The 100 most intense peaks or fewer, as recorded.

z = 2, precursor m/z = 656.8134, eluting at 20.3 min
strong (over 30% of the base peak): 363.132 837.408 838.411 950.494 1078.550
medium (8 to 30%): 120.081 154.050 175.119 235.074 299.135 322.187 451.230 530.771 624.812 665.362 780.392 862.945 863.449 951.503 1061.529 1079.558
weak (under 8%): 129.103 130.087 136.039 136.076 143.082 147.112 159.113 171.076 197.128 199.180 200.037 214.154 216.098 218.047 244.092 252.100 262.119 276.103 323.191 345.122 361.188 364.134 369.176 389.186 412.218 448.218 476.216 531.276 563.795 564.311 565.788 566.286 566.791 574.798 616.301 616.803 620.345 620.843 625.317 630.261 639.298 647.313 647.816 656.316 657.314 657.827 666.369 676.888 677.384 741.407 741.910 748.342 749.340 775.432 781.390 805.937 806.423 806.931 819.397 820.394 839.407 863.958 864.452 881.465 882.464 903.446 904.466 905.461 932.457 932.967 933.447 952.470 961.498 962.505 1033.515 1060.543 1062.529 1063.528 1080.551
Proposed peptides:
#1 SM(ox)QIGDTIEFR: very strong
Modified residues: oxidation on M2; Theoretical neutral mass: 1311.6129 Da; Matched intensity: 65%; Bond coverage: 9 of 10
Ion assignments: 837.408: y7; 1078.550: y9; 950.494: y8; 838.411: y7 iso1; 363.132: b3; 235.074: b2; 665.362: y5; 1079.558: y9 iso1; 1061.529: y9-NH3; 951.503: y8 iso1; 322.187: y2; 780.392: y6; 530.771: y9-H2O++; 451.230: y3; 624.812: parent-CH4SO++; 299.135: b3-CH4SO; 175.119: y1; 120.081: Imm-F; 666.369: y5 iso1; 839.407: y7 iso2; 171.076: b2-CH4SO; 564.311: y4; 625.317: parent-CH4SO++ iso1; 1060.543: y9-H2O; 781.390: y6 iso1; 1062.529: y9-NH3 iso1; 364.134: b3 iso1; 476.216: b4; 531.276: y9-H2O++ iso1; 323.191: y2 iso1; 819.397: y7-H2O; 412.218: b4-CH4SO; 1063.528: y9-NH3 iso2; 345.122: b3-H2O; 389.186: internal M(ox)QI; 276.103: internal M(ox)Q

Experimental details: Taxon: Homo sapiens. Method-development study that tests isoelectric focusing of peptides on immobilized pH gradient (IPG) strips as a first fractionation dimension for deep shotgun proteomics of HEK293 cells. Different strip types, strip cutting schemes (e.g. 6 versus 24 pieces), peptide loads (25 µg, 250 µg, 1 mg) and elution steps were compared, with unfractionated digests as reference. Conditions of this sample: run type: fraction series; strain: HEK293; material: cells; fraction: 08. Fragmentation method: HCD.